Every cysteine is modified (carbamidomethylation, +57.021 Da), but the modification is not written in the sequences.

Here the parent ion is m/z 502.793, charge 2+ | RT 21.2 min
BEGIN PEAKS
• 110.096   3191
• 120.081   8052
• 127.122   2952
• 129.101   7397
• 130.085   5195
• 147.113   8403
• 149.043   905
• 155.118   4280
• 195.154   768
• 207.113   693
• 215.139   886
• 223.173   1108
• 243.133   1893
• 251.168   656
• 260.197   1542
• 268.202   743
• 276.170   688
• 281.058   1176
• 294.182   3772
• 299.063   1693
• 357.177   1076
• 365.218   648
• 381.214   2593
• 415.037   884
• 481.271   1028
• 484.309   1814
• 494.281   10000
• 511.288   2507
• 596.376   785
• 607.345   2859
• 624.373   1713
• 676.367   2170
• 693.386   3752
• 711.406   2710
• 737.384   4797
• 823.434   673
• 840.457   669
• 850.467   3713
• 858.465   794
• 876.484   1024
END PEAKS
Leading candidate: [Delta:H(2)C(2)]-KLNELSFK (confidence 90%)
Modifications: an acetaldehyde adduct on the N-terminus
Matched intensity: 77%
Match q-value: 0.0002
Organism: Homo sapiens
Order not fixed by the main ion series: N3-E4
Peak annotations: 120.08 -> Imm-F, 127.12 -> a1, 129.10 -> y1-18, 130.09 -> y1-17, 147.11 -> y1, 155.12 -> b1, 215.14 -> EL-28 internal, 243.13 -> EL internal, 268.20 -> b2, 276.17 -> y2-18, 294.18 -> y2, 357.18 -> LNE internal, 365.22 -> b3-17, 381.21 -> y3, 494.28 -> precursor-17^2, 511.29 -> b4, 596.38 -> a5, 607.35 -> b5-17, 624.37 -> b5, 711.41 -> b6, 737.38 -> y6, 840.46 -> b7-18, 850.47 -> y7, 858.47 -> b7

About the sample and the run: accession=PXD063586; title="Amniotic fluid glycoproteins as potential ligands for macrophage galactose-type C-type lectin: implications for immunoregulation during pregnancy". The sample was prepared from Homo sapiens. Conditions of this sample: material: amniotic fluid. Enzymatic digestion was performed using trypsin. Instrument | Orbitrap Exploris 480.